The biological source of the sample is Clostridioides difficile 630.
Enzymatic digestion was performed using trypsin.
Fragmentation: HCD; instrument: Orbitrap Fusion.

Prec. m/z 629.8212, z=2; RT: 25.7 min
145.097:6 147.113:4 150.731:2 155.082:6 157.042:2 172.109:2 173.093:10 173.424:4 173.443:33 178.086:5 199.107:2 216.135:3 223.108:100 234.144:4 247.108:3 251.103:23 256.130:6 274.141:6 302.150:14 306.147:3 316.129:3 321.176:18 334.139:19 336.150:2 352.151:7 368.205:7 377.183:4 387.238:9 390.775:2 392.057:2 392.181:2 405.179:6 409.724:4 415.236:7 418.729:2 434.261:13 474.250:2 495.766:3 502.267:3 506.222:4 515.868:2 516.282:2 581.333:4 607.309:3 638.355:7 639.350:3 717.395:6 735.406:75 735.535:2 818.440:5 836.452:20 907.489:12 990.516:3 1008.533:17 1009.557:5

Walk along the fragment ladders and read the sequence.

Neutral precursor mass: 1257.628 Da, from m/z 629.8212 at charge 2+.

y ladder from the C-terminus, baseline water + proton = 19.018:
y1 147.113: +128.095 = K
y2 234.144: +87.031 = S
y3 321.176: +87.032 = S
y4 434.261: +113.085 = L/I
y5 581.333: +147.072 = F
y6 638.355: +57.022 = G
y7 735.406: +97.051 = P
y8 836.452: +101.046 = T
y9 907.489: +71.037 = A
y10 1008.533: +101.044 = T
Remaining mass between the last y ion and MH+: 250.10 = possibly S + Y (order not shown)

We read the b series from the N-terminus, starting from a proton (1.007):
b2 251.103: +250.096 = possibly C + F, or S + Y (order not shown)
b3 352.151: +101.048 = T

What the steps support is {250.096}TATPGFLSSK; they leave the rest open. L is written for L/I.

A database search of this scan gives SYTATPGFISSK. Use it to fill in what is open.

SY weighs 250.095, for the gap of 250.096.
The peptide's calculated mass is 1257.624 Da.

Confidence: very strong, 99%
Fragment annotation:
- y1, 147.113
- y2, 234.144
- y3, 321.176
- y4, 434.261
- y5, 581.333
- y6, 638.355
- y7, 735.406
- y7^2, 368.205
- y8, 836.452
- y8^2, 418.729
- y9, 907.489
- y10, 1008.533
- b2, 251.103
- b3, 352.151
- y2-18, 216.135
- y7-18, 717.395
- y8-18, 818.440
- y8-18^2, 409.724
- y10-18, 990.516
- y10-18^2, 495.766
- b3-18, 334.139
- b4-18, 405.179
- b5-18, 506.222
- a2, 223.108
- int. TA-28, 145.097
- int. PG, 155.082
- int. TA, 173.093
- int. TP, 199.107
- int. TPG, 256.130
- int. TAT, 274.141
- int. PGF, 302.150
- int. PGFI, 415.236
- int. PGFIS, 502.267